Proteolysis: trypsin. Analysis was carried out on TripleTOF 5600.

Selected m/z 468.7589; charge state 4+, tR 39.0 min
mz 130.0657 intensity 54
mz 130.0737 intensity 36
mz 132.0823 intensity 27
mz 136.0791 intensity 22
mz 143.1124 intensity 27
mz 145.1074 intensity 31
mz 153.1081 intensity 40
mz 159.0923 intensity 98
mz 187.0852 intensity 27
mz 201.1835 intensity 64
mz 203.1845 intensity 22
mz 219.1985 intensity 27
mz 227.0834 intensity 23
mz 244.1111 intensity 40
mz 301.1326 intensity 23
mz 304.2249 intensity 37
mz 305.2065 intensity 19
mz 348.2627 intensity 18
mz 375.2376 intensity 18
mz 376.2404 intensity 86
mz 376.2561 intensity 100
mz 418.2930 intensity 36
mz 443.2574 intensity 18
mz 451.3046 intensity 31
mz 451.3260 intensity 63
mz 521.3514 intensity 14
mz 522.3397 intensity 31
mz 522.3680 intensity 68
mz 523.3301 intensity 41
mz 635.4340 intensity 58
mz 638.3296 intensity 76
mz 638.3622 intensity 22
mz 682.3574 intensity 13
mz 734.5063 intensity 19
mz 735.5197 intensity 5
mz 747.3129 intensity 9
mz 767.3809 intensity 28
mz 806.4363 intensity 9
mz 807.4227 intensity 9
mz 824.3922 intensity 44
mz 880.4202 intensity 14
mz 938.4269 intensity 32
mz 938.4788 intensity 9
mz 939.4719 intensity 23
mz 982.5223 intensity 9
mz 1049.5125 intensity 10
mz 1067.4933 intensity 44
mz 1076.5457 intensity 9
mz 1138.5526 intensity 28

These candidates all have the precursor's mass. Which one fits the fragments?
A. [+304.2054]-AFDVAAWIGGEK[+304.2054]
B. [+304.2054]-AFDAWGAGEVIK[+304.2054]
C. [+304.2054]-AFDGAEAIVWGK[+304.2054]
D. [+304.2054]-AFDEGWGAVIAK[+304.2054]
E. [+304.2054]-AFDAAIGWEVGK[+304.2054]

Choice D ([+304.2054]-AFDEGWGAVIAK[+304.2054]).

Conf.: firm, 98%
Peak assignments: y1+ +K[+304.2054] = 451.3260 | y3+ +IA = 635.4340 | y4+ +V = 734.5063 | b1+ +[+304.2054]-A = 376.2561 | b4+ +FDE = 767.3809 | b7+ +GWG = 1067.4933 | b8+ +A = 1138.5526 | b7-H2O+ = 1049.5125 | imm W = 159.0923